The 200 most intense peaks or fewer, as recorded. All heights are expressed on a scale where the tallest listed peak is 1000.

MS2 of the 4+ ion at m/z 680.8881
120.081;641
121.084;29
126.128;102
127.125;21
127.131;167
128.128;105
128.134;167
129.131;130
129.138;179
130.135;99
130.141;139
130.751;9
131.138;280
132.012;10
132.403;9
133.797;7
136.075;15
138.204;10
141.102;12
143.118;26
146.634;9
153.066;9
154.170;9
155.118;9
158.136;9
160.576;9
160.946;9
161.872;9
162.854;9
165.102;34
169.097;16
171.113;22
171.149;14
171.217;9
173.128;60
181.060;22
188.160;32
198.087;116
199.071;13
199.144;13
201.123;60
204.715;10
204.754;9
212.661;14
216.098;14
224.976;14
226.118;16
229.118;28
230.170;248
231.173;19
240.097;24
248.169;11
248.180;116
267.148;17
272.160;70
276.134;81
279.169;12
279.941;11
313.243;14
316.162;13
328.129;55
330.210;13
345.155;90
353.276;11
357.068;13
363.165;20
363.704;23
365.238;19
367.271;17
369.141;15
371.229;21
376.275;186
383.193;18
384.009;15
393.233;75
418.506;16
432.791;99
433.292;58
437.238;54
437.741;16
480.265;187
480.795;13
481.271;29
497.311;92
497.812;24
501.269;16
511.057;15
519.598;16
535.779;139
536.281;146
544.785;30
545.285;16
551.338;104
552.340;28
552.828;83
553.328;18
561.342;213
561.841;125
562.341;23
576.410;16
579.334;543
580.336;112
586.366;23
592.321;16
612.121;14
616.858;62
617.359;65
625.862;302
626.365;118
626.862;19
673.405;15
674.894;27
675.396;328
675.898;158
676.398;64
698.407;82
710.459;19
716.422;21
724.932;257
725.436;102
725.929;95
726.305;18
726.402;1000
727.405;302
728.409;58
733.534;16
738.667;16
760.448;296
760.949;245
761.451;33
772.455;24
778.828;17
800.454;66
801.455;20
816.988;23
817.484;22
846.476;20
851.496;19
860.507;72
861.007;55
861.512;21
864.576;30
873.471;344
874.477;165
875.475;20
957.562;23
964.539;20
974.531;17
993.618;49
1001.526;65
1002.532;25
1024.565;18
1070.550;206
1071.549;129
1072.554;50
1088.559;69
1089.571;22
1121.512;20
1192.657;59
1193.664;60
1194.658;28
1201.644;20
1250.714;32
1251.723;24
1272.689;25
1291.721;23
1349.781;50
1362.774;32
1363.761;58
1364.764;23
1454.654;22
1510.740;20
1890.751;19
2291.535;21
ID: [+229.1629]-YSVFFQSLAVVEQEMK[+229.1629]K[+229.1629]
Confidence: 99%
Modified residues: a TMT 6/10/11-plex tag on the N-terminus, a TMT 6/10/11-plex tag on K16 and a TMT 6/10/11-plex tag on K17; Chemical formula: C118[13C]12H205N24[15N]3O33S; Mass error: +0.2 ppm; Explained intensity: 83%; Bonds covered: 16 of 16; Taxon: Homo sapiens
Peak annotations:
120.081,imm(F)
121.084,imm(F) isotope
126.128,tag reporter
127.125,tag reporter
127.131,tag reporter
128.128,tag reporter
128.134,tag reporter
129.131,tag reporter
129.138,tag reporter
130.135,tag reporter
130.141,tag reporter
131.138,tag reporter
136.075,imm(Y)
143.118,internal AV-CO
171.113,internal AV
171.149,internal VV-CO
173.128,internal SL-CO
198.087,internal QS-H2O
199.144,internal VV
201.123,internal SL
216.098,internal QS
229.118,internal VE
230.170,cleaved tag
231.173,cleaved tag isotope
272.160,internal SLA
276.134,internal FQ
345.155,internal FQS-H2O
363.165,internal FQS
365.238,a1
367.271,y2++
371.229,internal SLAV
376.275,y1
393.233,b1
432.791,y3++
433.292,y3++ isotope
480.265,b2
481.271,b2 isotope
497.311,y4++
497.812,y4++ isotope
551.338,a3
552.340,a3 isotope
552.828,y5-NH3++
553.328,y5-NH3++ isotope
561.342,y5++
561.841,y5++ isotope
562.341,y5++ 2nd isotope
579.334,b3
580.336,b3 isotope
616.858,y6-H2O++
617.359,y6-H2O++ isotope
625.862,y6++
626.365,y6++ isotope
626.862,y6++ 2nd isotope
675.396,y7++
675.898,y7++ isotope
676.398,y7++ 2nd isotope
698.407,a4
716.422,y8-NH3++
724.932,y8++
725.436,y8++ isotope
726.402,b4
727.405,b4 isotope
728.409,b4 2nd isotope
733.534,y2
760.448,y9++
760.949,y9++ isotope
761.451,y9++ 2nd isotope
816.988,y10++
817.484,y10++ isotope
851.496,y11-H2O++
860.507,y11++
861.007,y11++ isotope
861.512,y11++ 2nd isotope
864.576,y3
873.471,b5
874.477,b5 isotope
875.475,b5 2nd isotope
993.618,y4
1001.526,b6
1002.532,b6 isotope
1070.550,b7-H2O
1071.549,b7-H2O isotope
1072.554,b7-H2O 2nd isotope
1088.559,b7
1089.571,b7 isotope
1201.644,b8
1250.714,y6
1251.723,y6 isotope
1272.689,b9
1349.781,y7

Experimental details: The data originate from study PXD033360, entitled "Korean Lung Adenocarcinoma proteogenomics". Sample source (organism): Homo sapiens. Experimental condition: material: lung tissue; clinical group: never-smoker lung adenocarcinoma without EGFR or ALK alteration; extract: tryptic peptides, high-pH reversed-phase fraction, global proteome; fraction: 23. Enzyme: trypsin. Setup: Q Exactive, HCD.